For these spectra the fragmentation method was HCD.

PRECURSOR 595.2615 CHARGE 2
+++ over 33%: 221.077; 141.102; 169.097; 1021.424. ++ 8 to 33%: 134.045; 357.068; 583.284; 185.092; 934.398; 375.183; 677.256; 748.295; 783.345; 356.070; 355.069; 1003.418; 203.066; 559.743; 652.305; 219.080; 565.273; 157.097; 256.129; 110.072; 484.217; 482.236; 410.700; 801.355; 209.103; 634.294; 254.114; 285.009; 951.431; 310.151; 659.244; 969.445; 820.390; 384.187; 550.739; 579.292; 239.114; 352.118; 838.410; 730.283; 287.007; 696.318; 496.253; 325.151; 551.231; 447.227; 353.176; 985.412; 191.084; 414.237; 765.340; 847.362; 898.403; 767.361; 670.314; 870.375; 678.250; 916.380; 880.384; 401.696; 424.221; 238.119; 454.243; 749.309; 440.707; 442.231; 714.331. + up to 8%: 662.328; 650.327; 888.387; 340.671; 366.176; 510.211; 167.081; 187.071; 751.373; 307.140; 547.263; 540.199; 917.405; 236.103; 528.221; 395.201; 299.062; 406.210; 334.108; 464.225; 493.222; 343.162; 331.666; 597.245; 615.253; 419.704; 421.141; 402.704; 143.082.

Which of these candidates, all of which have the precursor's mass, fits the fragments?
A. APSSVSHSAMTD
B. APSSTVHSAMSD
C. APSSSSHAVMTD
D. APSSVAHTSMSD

Answer: D
b and y ions matched: 10 for A, 16 for B, 8 for C and 19 for D.

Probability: 99%
Annotated peaks: 110.072: immonium H, 134.045: y1, 141.102: a2, 157.097: internal-PS-CO, 167.081: internal-PS-H2O, 169.097: b2, 185.092: internal-PS, 191.084: internal-SM-CO, 203.066: y2-H2O, 209.103: internal-AH, 219.080: internal-SM, 221.077: y2, 238.119: b3-H2O, 239.114: internal-HT, 256.129: b3, 310.151: internal-AHT, 325.151: b4-H2O, 334.108: y3-H2O, 343.162: b4, 352.118: y3, 395.201: internal-SVAH, 410.700: b9-H2O^2, 414.237: a5, 419.704: b9^2, 421.141: y4-H2O, 424.221: b5-H2O, 442.231: b5, 540.199: y5, 550.739: y11-H2O^2, 559.743: y11^2, 579.292: internal-PSSVAH, 650.327: b7, 659.244: y6-H2O, 677.256: y6, 730.283: y7-H2O, 748.295: y7, 751.373: b8, 820.390: b9-H2O, 838.410: b9, 847.362: y8, 916.380: y9-H2O, 934.398: y9, 951.431: b10-H2O, 969.445: b10, 1003.418: y10-H2O, 1021.424: y10